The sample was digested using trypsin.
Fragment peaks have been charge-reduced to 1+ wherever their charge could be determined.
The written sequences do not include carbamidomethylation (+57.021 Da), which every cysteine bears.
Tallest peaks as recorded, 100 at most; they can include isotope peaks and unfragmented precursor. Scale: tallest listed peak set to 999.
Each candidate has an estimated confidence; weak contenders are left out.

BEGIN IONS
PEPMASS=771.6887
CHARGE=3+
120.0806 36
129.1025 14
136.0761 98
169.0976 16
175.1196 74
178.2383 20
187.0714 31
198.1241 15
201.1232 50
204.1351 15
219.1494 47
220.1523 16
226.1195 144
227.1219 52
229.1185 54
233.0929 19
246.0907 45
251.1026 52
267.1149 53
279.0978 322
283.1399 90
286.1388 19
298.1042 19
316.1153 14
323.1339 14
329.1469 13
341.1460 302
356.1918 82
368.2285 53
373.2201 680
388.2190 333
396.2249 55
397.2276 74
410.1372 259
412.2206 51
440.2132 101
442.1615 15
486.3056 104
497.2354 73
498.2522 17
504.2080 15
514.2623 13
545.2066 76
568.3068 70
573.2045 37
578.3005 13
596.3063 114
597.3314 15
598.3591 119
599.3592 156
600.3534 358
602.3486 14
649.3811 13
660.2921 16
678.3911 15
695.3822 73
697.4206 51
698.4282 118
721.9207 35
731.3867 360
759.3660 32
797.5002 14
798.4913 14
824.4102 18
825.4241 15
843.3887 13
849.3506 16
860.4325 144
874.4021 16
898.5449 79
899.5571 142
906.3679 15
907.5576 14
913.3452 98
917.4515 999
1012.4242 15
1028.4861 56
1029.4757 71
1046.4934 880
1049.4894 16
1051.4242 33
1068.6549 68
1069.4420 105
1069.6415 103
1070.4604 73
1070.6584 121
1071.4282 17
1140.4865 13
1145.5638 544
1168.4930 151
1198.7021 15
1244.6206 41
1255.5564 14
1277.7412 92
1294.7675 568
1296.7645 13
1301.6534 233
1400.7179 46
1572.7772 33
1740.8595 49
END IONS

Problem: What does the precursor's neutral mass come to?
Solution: A neutral mass of 2312.044 Da follows from (m/z − 1.00728) × 3.

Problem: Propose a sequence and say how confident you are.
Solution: YDMYPAGDVGVVEGEMNIPTR
Est. probability: 0.99

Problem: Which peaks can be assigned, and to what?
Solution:
- y8, 917.4515
- y9, 1046.4934
- y3, 373.2201
- y10, 1145.5638
- y6, 731.3867
- y5, 600.3534
- b2, 279.0978
- internal PAGD, 341.1460
- b3, 410.1372
- y12, 1301.6534
- b11, 1168.4930
- internal PAG, 226.1195
- y7, 860.4325
- b10, 1069.4420
- y4, 486.3056
- internal PAGDV, 440.2132
- b8, 913.3452
- imm(Y), 136.0761
- y3-NH3, 356.1918
- a4, 545.2066
- y1, 175.1196
- internal PAGDVG, 497.2354
- y9-NH3, 1029.4757
- y9-H2O, 1028.4861
- internal VE, 229.1185
- a2, 251.1026
- internal PAG 13C, 227.1219
- internal VE-CO, 201.1232
- y17, 1740.8595
- y13, 1400.7179
- internal MN, 246.0907
- y11, 1244.6206
- b4, 573.2045
- y15, 1572.7772
- b10-H2O, 1051.4242
- internal EG, 187.0714
- internal VEG, 286.1388
- internal EGE-H2O, 298.1042
- internal PA, 169.0976
- b9, 1012.4242
- internal EGE, 316.1153
- internal GDVG, 329.1469

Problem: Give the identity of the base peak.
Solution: m/z 917.4515 is labelled y8, which refers to the last 8 residues (GEMNIPTR), charge 1+.

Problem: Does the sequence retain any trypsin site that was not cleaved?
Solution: No missed sites.

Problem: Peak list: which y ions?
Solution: y1, y3, y4, y5, y6, y7, y8, y9, y10, y11, y12, y13, y15 and y17.

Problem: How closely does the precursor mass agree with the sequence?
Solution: m/z (calc) = 771.6890; error = -0.5 ppm.